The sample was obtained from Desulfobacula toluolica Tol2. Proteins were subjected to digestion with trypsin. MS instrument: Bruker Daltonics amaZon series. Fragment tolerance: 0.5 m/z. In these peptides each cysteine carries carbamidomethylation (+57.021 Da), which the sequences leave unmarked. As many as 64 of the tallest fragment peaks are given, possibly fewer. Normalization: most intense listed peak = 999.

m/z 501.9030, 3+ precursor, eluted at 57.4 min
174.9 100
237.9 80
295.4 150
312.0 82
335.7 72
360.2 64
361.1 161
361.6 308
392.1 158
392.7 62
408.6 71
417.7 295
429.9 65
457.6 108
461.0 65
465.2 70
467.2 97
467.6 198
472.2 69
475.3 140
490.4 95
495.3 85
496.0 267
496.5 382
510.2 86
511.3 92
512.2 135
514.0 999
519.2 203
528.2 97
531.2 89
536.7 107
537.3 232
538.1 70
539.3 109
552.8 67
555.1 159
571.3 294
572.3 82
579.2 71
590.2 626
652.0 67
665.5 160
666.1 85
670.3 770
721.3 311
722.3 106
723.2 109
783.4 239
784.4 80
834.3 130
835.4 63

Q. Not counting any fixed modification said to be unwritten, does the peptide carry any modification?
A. No modification to report.

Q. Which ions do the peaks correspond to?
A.
  475.3 y3 +YHR
  590.2 y4 +D
  721.3 y5 +M
  361.6 y5 2+
  834.3 y6 +L
  417.7 y6 2+
  467.2 y7 2+ +V
  552.8 y9 2+ +GI
  571.3 b5
  670.3 b6 +V
  335.7 b6 2+
  783.4 b7 +L
  392.1 b7 2+
  312.0 y2 or y7 3+
  665.5 b11 2+ or y11-H2O 2+
  496.0 precursor-H2O 3+
  572.3 b5 iso1
  722.3 y5 iso1
  784.4 b7 iso1
  835.4 y6 iso1

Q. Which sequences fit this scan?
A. REDGIVLMDYHR - very high

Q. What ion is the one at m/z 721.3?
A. Ion y5 is the peak at m/z 721.3: the last 5 residues (MDYHR), charge 1+.